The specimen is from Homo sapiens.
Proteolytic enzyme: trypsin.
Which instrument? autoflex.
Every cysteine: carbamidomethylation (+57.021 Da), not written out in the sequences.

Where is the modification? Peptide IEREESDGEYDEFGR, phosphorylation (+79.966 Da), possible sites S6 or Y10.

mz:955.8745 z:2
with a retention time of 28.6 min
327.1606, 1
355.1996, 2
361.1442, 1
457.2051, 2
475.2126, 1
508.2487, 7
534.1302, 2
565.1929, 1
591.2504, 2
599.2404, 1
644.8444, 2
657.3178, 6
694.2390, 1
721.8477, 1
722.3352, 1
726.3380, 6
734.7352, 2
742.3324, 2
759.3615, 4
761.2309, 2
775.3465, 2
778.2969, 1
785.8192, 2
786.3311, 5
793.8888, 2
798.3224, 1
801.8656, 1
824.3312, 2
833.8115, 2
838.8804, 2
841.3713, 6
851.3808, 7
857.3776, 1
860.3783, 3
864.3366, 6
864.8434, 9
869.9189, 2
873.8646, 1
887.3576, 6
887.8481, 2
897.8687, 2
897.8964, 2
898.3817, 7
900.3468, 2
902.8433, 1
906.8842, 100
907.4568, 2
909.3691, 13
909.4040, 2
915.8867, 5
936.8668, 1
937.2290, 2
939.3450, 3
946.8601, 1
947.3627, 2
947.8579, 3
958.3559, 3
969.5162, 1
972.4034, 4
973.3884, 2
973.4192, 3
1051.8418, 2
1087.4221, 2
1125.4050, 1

Site = S6; peptide = IEREES[Phospho]DGEYDEFGR. The ion evidence from y6 at 786.3311, b7 at 939.3450 and y8 at 972.4034 matches a modified S6 and not a modification on Y10.

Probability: 0.99
Ions assigned:
- y4, 508.2487
- b5, 657.3178
- b6-H3PO4, 726.3380
- y13-H3PO4++, 785.8192
- y6, 786.3311
- b7-H3PO4, 841.3713
- b8-H3PO4, 898.3817
- precursor-H3PO4++, 906.8842
- b7, 939.3450
- precursor-H2O++, 946.8601
- precursor-NH3++, 947.3627
- precursor-NH3++ iso1, 947.8579
- y8, 972.4034
- y9, 1087.4221
- b9, 1125.4050